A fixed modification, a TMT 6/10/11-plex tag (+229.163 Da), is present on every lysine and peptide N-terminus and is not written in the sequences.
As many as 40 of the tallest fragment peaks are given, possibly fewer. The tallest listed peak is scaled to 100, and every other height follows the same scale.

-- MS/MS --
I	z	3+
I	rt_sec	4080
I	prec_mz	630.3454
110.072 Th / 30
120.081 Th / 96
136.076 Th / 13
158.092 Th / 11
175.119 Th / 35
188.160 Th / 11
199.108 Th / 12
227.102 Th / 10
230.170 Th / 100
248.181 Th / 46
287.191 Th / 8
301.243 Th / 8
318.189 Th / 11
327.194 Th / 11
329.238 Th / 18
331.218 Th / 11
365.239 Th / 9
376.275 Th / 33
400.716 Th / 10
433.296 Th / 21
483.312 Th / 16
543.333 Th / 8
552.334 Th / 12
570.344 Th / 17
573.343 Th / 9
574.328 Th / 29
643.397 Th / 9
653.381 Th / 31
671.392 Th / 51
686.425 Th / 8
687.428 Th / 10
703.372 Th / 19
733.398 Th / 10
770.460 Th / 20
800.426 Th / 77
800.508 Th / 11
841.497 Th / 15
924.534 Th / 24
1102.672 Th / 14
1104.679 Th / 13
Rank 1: GPVSTVATFPEGATLGR
ID confidence: 99%
Mods: only the fixed ones | Molecular formula: C81[13C]4H138N21[15N]O26 | Monoisotopic mass: 1888.0257 Da | Precursor error: -6.0 ppm | Cleavages seen: 10 of 16 | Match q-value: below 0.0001 | Protein: Perilipin-4 (PLIN4, A0A3Q2LFC7) | Protein's organism: Equus caballus | Measured neutral mass: 1888.014 Da
Explained peaks:
  175.119 y1
  574.328 y6
  703.372 y7
  800.426 y8
  400.716 y8++
  287.191 b1
  483.312 b3
  570.344 b4
  671.392 b5
  770.460 b6
  841.497 b7
  158.092 y1-NH3
  552.334 b4-H2O
  653.381 b5-H2O
  924.534 b8-H2O
  643.397 a5
  199.108 int PE-CO
  227.102 int PE
  120.081 imm. F
  230.170 whole tag

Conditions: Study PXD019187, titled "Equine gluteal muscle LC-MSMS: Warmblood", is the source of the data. Organism: Equus caballus. Proteins were digested with trypsin. Data acquired on Q Exactive HF.